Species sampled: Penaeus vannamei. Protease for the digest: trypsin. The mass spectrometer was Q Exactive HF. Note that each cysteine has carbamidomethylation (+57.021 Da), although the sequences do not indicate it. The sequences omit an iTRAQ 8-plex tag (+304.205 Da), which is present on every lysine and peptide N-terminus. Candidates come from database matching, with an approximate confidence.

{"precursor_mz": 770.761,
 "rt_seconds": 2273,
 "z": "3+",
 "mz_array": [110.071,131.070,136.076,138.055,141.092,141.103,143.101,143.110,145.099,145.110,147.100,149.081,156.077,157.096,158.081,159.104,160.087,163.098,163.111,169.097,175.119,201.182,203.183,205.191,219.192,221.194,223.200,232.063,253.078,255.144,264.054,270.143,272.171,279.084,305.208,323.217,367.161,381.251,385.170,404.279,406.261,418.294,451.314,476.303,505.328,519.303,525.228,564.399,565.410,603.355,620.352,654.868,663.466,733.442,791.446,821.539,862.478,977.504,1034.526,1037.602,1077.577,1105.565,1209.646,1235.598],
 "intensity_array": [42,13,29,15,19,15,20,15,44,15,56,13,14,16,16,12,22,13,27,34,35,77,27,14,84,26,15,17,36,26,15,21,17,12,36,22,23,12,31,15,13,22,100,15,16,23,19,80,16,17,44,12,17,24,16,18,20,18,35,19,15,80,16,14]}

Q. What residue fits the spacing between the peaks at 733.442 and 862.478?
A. It works out to 129.036, which fits glutamate (E) (residue mass 129.043).

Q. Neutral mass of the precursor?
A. 2309.261 Da, obtained as 3 × (m/z − 1.00728).

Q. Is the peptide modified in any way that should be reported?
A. No modifications to list.

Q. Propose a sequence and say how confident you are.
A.
* TVDLEDGAPATDGTVIK, probability 99%

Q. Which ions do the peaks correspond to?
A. {"int. PAT": 270.143, "int. PATD": 385.170, "b1": 406.261, "y1": 451.314, "b2": 505.328, "y7++": 519.303, "y2": 564.399, "y9++": 603.355, "b3": 620.352, "y3": 663.466, "b4": 733.442, "y5": 821.539, "b5": 862.478, "b6": 977.504, "b7": 1034.526, "y7": 1037.602, "b8": 1105.565}